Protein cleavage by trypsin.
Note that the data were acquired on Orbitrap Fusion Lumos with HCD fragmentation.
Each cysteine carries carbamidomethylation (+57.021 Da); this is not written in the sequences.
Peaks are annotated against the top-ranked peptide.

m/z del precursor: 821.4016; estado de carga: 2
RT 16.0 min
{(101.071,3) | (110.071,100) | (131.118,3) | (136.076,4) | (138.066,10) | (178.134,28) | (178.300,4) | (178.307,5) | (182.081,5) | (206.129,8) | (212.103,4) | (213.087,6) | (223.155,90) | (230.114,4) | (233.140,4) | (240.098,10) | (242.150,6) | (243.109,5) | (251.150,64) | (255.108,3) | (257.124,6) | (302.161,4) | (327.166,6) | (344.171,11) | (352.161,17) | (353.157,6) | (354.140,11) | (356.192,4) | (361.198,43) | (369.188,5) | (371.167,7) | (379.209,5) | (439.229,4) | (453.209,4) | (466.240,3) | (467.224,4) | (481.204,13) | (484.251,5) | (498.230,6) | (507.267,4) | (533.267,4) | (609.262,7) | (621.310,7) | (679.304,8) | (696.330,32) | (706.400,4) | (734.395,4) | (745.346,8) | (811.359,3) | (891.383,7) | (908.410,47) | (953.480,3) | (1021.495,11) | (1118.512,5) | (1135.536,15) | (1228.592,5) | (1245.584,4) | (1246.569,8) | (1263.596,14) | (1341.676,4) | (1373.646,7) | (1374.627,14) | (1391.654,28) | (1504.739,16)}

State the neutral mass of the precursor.
The neutral mass is 1640.789 Da, from (m/z − 1.00728) × 2.

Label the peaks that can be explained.
y1 +Y at 182.081; y5 at 696.330; y6 +D at 811.359; y7 +P at 908.410; y8 +I at 1021.495; y9 +N at 1135.536; y10 +Q at 1263.596; y11 +Q at 1391.654; y12 +L at 1504.739; b2 +HL at 251.150; b3 +Q at 379.209; b4 +Q at 507.267; b5 +N at 621.310; b6 +I at 734.395; y5-NH3 at 679.304; y7-NH3 at 891.383; y9-NH3 at 1118.512; y10-H2O at 1245.584; y10-NH3 at 1246.569; y11-H2O at 1373.646; y11-NH3 at 1374.627; b2-H2O at 233.140; b3-H2O at 361.198; b11-H2O at 1341.676; a2 at 223.155; a6 at 706.400; int. QT-H2O at 212.103; int. PD at 213.087; int. QT at 230.114; int. LQ at 242.150; int. QN at 243.109; int. QQ at 257.124; int. QNI at 356.192; int. PDR at 369.188; int. QQN at 371.167; int. LQQN at 484.251; int. PDRE at 498.230; Imm-Q at 101.071; Imm-H at 110.071; Imm-Y at 136.076

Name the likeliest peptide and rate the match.
HLQQNIPDREQTY
How sure: high
Also possible: -

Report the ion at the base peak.
m/z 110.071 corresponds to Imm-H, i.e. the immonium ion of histidine.

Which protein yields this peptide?
Basement membrane-specific heparan sulfate proteoglycan core protein (O3P69_003490, A0AAW0UMJ9), residues 858 to 870.